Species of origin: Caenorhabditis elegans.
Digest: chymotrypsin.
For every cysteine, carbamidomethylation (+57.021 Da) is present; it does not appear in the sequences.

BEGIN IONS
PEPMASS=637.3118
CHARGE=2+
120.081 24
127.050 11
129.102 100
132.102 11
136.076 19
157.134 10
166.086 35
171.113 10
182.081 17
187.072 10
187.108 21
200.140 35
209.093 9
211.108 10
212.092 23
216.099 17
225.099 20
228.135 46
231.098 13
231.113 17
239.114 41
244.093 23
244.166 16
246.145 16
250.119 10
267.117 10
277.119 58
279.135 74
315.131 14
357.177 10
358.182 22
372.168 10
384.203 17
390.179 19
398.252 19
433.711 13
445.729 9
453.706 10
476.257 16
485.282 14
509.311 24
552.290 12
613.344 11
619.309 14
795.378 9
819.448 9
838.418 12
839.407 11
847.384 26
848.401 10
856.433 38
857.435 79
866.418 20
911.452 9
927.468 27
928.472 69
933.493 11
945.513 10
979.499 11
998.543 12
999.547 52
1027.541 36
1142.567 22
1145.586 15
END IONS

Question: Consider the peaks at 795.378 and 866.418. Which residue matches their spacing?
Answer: Observed 71.040, residue mass 71.037, matched to alanine (A).

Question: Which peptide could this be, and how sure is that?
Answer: HTGQKNEALEF
Confidence: 0.99
Alternative assignments: nothing close

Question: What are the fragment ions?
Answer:
- y1, 166.09
- b2, 239.11
- b5, 552.29
- b7, 795.38
- b8, 866.42
- b8++, 433.71
- b9, 979.50
- y2-H2O, 277.12
- b8-H2O, 848.40
- a8, 838.42
- immonium F, 120.08

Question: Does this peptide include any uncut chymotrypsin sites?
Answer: n = 1; after L9.